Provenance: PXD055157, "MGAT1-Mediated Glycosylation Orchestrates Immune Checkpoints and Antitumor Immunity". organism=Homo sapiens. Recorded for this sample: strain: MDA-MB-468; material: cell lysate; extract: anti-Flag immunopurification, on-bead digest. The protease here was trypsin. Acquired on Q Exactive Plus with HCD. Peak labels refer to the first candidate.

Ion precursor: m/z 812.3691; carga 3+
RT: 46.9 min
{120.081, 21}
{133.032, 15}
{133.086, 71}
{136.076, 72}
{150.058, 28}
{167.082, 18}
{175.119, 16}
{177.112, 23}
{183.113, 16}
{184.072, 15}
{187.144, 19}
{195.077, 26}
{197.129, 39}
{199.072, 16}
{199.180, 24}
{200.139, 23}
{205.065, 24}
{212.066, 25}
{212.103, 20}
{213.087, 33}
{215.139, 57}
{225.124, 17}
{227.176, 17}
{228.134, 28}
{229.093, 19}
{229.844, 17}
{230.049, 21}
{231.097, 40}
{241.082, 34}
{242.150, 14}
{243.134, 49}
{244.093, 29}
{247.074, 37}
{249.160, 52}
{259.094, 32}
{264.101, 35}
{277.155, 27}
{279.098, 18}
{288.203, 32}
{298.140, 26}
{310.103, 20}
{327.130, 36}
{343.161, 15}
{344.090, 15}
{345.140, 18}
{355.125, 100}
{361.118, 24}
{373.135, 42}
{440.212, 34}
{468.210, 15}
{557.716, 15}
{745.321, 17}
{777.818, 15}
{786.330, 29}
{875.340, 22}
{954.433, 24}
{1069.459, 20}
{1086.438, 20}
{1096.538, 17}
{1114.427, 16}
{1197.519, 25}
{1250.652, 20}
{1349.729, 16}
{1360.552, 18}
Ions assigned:
y1 +M: 150.058
y2 +N: 264.101
b2 +EE: 259.094
b3 +N: 373.135
b11: 1360.552
y2-17: 247.074
y3-17: 361.118
b2-18: 241.082
b3-18: 355.125
b4-18: 468.210
b9-18: 1114.427
b9-18(2+): 557.716
b13-18(2+): 786.330
a2: 231.097
a3: 345.140
Candidate: EENLSM[+15.9949]HQM[+15.9949]LDQTLLELNNM
Estimated confidence: probable
PTMs: oxidation on M6 and oxidation on M9
Formula: C99H163N27O38S3
Matched intensity: 28%
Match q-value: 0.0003
Observed mass: 2434.085 Da
Residues the ladder does not order: L4-D11, Q12-N18